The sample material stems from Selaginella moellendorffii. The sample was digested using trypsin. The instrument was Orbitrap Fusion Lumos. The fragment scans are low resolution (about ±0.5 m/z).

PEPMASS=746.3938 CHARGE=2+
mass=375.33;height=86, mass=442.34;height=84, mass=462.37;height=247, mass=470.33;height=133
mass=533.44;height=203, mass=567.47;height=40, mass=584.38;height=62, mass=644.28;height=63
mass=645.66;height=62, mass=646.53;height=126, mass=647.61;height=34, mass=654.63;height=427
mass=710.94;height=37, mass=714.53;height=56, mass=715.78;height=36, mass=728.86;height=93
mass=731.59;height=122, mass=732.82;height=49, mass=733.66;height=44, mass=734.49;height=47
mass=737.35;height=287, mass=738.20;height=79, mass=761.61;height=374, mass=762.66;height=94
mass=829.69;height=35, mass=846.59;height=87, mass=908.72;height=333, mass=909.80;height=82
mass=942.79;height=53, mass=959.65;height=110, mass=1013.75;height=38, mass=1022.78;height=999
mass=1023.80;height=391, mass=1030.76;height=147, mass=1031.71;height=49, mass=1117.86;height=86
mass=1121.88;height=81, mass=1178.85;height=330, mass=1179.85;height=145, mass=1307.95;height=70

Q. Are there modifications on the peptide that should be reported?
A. No, none.

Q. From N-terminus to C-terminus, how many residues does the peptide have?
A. The peptide is 14 residues long.

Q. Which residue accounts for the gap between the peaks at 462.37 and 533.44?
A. The gap equals 71.07 and corresponds to alanine (A), which has a residue mass of 71.04.

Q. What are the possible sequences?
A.
1. ALEGVNFDLASSLR | 0.99

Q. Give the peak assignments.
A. 375.33 y3, 442.34 a5, 462.37 y4, 470.33 b5, 533.44 y5, 567.47 b6-NH3, 584.38 b6, 645.66 y12-H2O(2+), 646.53 y6, 647.61 y6 iso1, 654.63 y12(2+), 710.94 y13(2+), 714.53 b7-NH3, 731.59 b7, 737.35 prec-H2O(2+), 761.61 y7, 762.66 y7 iso1, 829.69 b8-NH3, 846.59 b8, 908.72 y8, 909.80 y8 iso1, 942.79 b9-NH3, 959.65 b9, 1013.75 b10-NH3, 1022.78 y9, 1023.80 y9 iso1, 1030.76 b10, 1031.71 b10 iso1, 1117.86 b11, 1121.88 y10, 1178.85 y11, 1179.85 y11 iso1, 1307.95 y12

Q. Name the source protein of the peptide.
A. Histidine decarboxylase (SELMODRAFT_402512, D8QQW6), residues 30 to 43; the same sequence is also encoded elsewhere (other genes: 1).

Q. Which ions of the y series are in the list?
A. y3, y4, y5, y6, y7, y8, y9, y10, y11, y12 and y13.

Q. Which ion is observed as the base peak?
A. Identity of m/z 1022.78: y9 - the last 9 residues (NFDLASSLR), charge 1+.

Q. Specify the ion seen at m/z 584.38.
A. Peak at m/z 584.38, assigned b6: the first 6 residues (ALEGVN), charge 1+.